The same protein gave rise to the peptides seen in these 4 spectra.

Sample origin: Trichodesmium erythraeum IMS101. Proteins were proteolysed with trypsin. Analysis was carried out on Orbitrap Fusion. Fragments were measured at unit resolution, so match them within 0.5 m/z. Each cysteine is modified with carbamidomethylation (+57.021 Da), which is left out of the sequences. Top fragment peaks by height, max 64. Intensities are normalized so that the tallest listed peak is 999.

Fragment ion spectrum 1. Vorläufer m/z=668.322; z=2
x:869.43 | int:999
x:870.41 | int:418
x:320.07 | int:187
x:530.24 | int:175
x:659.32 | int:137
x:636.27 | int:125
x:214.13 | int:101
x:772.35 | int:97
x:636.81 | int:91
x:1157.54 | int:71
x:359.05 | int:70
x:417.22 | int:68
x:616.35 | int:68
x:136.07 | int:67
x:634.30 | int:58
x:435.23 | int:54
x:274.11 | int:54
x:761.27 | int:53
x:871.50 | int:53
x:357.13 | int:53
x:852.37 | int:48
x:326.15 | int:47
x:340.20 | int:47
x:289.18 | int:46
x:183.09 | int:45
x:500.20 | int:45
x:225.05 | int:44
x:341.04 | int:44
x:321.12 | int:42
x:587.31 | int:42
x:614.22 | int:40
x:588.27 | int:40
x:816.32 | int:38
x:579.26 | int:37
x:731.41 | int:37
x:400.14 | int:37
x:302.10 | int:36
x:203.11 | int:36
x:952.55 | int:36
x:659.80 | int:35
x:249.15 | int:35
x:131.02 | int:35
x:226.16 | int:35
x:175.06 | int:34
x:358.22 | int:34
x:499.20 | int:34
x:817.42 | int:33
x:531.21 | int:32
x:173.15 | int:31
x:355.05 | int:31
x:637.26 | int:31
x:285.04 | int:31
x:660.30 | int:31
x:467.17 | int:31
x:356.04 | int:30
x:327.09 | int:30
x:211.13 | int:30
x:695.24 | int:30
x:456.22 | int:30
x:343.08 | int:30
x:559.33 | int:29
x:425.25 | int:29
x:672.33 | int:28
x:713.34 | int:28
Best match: GDFM[Oxidation]PLEIQNR
How sure: very high
Identified fragments: 173.15: b2 | 175.06: y1 | 289.18: y2 | 302.10: b3-H2O | 320.07: b3 | 400.14: y3-NH3 | 417.22: y3 | 435.23: y7^2 | 467.17: b4 | 530.24: y4 | 531.21: y4 13C | 772.35: y6 | 852.37: y7-NH3 | 869.43: y7 | 870.41: y7 13C

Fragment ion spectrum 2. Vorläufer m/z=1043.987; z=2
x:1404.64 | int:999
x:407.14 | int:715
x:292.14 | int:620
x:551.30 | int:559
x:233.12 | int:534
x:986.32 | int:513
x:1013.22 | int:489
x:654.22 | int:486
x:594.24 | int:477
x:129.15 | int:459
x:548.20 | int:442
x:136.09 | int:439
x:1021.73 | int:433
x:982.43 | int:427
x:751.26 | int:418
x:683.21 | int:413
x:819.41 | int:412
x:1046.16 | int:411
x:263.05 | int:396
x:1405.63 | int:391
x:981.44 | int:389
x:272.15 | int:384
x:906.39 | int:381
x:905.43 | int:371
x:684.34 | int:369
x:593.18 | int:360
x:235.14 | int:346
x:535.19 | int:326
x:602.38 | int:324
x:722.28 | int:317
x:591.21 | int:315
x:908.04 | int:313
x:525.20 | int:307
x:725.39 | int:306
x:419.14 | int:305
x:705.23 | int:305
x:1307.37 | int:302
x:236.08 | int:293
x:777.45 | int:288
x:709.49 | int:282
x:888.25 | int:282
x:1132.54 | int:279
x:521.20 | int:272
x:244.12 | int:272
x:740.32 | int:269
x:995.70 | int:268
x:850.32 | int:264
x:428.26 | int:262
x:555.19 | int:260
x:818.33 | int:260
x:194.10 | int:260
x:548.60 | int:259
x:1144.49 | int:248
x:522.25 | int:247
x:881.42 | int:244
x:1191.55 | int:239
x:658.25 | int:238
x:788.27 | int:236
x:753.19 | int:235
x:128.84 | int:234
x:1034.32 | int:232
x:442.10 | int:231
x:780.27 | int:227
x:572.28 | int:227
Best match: YKDFEPYYTEAEQLYK
How sure: very high
Identified fragments: 129.15: y1-H2O | 292.14: b2 | 407.14: b3 | 551.30: y4 | 654.22: y10^2 | 683.21: b5 | 751.26: y6 | 780.27: b6 | 981.44: y8 | 1144.49: y9 | 1404.64: y11 | 1405.63: y11 13C

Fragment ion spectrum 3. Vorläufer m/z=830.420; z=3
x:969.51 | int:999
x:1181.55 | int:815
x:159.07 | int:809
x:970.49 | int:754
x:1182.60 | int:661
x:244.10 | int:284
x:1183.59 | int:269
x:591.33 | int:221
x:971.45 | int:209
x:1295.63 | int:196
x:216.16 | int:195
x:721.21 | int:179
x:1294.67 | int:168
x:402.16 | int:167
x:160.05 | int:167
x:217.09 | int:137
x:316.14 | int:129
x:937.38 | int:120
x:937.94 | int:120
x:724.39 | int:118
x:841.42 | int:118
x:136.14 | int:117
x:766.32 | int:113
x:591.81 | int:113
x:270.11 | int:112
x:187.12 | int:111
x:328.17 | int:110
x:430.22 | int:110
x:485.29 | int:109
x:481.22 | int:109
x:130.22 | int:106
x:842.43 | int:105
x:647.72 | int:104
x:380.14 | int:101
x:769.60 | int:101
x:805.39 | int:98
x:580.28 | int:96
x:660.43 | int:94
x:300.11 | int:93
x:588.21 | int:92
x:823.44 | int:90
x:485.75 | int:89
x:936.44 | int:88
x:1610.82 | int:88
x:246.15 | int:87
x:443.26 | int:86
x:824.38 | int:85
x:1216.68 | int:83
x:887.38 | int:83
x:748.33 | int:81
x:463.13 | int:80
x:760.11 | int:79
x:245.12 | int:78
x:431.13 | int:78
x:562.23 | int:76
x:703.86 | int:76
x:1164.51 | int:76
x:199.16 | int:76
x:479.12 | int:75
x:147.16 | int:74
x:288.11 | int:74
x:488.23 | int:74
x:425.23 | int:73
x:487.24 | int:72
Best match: SVGWWTYSEVLPDPNNRIEVK
How sure: very high
Identified fragments: 136.14: imm(Y) | 147.16: y1 | 159.07: imm(W) | 187.12: b2 | 216.16: a3 | 244.10: b3 | 246.15: y2 | 402.16: a4 | 430.22: b4 | 485.29: y8^2 | 488.23: y4 | 588.21: a5 | 591.33: y10^2 | 647.72: y11^2 | 805.39: y14^2 | 887.38: y15^2 | 937.38: y16^2 | 969.51: y8 | 970.49: y8 13C | 1164.51: y10-NH3 | 1181.55: y10 | 1182.60: y10 13C | 1294.67: y11

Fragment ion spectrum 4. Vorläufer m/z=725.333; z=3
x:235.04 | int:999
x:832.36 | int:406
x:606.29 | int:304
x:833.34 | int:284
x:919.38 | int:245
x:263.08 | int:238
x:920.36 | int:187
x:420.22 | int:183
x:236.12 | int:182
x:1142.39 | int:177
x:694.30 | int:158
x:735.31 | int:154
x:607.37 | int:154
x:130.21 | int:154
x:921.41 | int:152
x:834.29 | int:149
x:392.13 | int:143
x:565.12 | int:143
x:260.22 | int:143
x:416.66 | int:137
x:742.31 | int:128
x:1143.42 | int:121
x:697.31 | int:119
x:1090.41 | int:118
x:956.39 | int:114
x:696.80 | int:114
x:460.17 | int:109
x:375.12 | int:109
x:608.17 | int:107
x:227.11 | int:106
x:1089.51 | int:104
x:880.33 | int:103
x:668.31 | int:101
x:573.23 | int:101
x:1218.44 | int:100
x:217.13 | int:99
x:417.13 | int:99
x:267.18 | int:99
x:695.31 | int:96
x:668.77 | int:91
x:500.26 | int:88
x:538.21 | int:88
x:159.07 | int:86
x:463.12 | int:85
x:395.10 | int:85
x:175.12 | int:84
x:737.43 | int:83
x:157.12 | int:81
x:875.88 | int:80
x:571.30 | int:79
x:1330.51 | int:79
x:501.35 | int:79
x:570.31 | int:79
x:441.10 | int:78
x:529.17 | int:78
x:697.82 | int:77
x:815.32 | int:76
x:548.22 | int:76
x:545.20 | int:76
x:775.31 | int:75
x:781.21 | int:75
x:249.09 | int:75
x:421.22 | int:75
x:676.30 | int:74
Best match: DFEAVEHQEGISPEWCLK
How sure: very high
Identified fragments: 159.07: imm(W) | 235.04: a2 | 260.22: y2 | 263.08: b2 | 392.13: b3 | 416.66: y6^2 | 420.22: y3 | 460.17: y7^2 | 463.12: b4 | 571.30: y14^3 | 606.29: y4 | 607.37: y4 13C | 735.31: y5 | 742.31: y12^2 | 815.32: y6-NH3 | 832.36: y6 | 919.38: y7 | 956.39: b8 or y16^2 | 1089.51: y9 | 1142.39: b10 | 1143.42: b10 13C | 1218.44: y10

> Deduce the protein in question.
Glucose-methanol-choline oxidoreductase (Tery_0275, Q119R7).

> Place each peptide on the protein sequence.
GDFMPLEIQNR (39-49), DFEAVEHQEGISPEWCLK (100-117), YKDFEPYYTEAEQLYK (118-133), SVGWWTYSEVLPDPNNRIEVK (364-384).

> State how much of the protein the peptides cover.
Covered residues: 66/506 (13%).